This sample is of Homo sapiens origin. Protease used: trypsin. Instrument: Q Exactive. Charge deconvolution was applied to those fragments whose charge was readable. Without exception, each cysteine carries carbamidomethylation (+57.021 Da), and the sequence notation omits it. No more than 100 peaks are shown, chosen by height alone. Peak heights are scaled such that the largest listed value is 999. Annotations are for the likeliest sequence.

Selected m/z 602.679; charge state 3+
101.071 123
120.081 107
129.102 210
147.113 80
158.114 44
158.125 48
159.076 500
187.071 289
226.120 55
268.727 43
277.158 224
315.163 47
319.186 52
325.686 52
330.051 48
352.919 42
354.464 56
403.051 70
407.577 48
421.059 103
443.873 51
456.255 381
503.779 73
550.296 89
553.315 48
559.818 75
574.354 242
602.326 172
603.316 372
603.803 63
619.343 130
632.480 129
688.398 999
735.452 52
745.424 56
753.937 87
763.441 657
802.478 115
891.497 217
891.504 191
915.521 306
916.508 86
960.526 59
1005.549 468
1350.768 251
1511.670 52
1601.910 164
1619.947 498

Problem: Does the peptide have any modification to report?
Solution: No, nothing to report.

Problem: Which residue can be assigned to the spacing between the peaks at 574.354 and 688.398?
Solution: Taking the difference yields 114.044, in agreement with asparagine (N), residue mass 114.043.

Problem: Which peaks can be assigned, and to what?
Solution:
101.07	Q immonium
129.10	y1-H2O
147.11	y1
159.08	a2
187.07	b2
277.16	b5^2+
315.16	int. INS
325.69	b6^2+
456.26	b4
550.30	int. PPLQN
553.32	b5
559.82	b10^2+
574.35	y5
688.40	y6
735.45	a7
745.42	b7-H2O
753.94	y13^2+
763.44	b7
891.50	b8
915.52	y8
1005.55	b9
1350.77	y12
1619.95	y14

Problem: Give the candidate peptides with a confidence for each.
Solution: DALRPPLQNINSVQLK [0.99]